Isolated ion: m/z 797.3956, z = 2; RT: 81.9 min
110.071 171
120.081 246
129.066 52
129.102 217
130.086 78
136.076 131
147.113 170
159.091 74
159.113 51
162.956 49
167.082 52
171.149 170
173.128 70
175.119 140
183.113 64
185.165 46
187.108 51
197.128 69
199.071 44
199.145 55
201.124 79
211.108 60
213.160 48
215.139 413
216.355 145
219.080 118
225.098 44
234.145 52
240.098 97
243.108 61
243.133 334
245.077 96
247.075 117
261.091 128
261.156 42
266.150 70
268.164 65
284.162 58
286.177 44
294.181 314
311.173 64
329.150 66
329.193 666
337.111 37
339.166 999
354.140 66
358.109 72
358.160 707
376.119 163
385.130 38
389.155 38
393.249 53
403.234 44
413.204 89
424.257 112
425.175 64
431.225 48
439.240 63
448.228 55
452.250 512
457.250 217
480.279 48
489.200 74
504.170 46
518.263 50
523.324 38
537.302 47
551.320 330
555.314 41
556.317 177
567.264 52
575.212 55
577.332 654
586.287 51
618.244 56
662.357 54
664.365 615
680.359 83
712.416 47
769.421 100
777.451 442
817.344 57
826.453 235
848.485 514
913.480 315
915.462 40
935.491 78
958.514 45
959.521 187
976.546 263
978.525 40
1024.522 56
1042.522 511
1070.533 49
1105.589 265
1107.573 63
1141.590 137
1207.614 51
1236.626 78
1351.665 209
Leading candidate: LEDMEQALSPSVFK
Confidence: high, 99%
Molecular formula: C70H112N16O24S
Calculated mass: 1592.7756 Da
Explained intensity: 43%
Bonds covered: 12 of 13
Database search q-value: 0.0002
Protein: Plasma protease C1 inhibitor (SERPING1, P05155)
Precursor neutral mass: 1592.777 Da
Peak assignments:
120.081,Imm-F
129.102,y1-18
130.086,y1-17
147.113,y1
215.139,a2
243.133,b2
266.150,int PSV-18
284.162,int PSV
294.181,y2
358.109,int EDM-18
358.160,b3
376.119,int EDM
393.249,y3
431.225,int PSVF
480.279,y4
489.200,b4
577.332,y5
618.244,b5
664.365,y6
777.451,y7
817.344,b7
848.485,y8
959.521,y9-17
976.546,y9
1105.589,y10
1236.626,y11
1351.665,y12

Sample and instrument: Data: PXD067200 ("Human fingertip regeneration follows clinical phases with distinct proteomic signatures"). In terms of species, the sample is from Homo sapiens. Digestion of the proteins employed trypsin. The instrument in this experiment was Q Exactive HF.